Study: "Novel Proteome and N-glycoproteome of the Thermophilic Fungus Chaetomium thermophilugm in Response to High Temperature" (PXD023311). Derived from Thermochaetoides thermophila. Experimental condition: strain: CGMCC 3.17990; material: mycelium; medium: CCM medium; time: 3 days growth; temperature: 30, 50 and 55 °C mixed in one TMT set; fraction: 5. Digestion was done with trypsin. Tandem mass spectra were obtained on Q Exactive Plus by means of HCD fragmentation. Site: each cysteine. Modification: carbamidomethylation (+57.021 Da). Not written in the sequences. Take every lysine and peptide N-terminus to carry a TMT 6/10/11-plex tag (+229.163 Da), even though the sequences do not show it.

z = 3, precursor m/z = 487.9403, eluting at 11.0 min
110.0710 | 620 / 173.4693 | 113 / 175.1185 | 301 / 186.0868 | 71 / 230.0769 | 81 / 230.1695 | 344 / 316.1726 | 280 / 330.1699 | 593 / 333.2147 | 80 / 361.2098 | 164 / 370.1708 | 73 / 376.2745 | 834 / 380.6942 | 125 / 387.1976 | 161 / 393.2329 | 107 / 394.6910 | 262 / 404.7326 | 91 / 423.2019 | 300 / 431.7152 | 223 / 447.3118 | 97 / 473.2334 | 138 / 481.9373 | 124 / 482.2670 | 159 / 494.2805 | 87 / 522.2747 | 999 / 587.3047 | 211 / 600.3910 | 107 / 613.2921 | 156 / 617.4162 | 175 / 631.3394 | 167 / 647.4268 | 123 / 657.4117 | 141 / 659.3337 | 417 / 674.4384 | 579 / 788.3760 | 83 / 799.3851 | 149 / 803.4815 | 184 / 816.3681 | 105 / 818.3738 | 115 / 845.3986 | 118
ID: YEHEGQLK, 0.99
Modifications: only the fixed ones
Mass error: -2.6 ppm
Cleavages seen: 6 of 7
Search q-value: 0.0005
From protein: fumarate reductase (NADH) (CTHT_0054940, G0SBV6)
Organism: Chaetomium thermophilum
Residues whose order the peaks leave open: Q6-L7
Peaks accounted for:
522.27  b(2)+
376.27  y(1)+
110.07  H immonium
330.17  b(3)++
674.44  y(4)+
659.33  b(3)+
230.17  tag ion
423.20  b(5)++
394.69  b(4)++
803.48  y(5)+
617.42  y(3)+
631.34  a(3)+
482.27  p-NH3+++
657.41  y(4)-NH3+
481.94  p-H2O+++
845.40  b(5)+
393.23  b(1)+
600.39  y(3)-NH3+
494.28  a(2)+
788.38  b(4)+
186.09  int(GQ)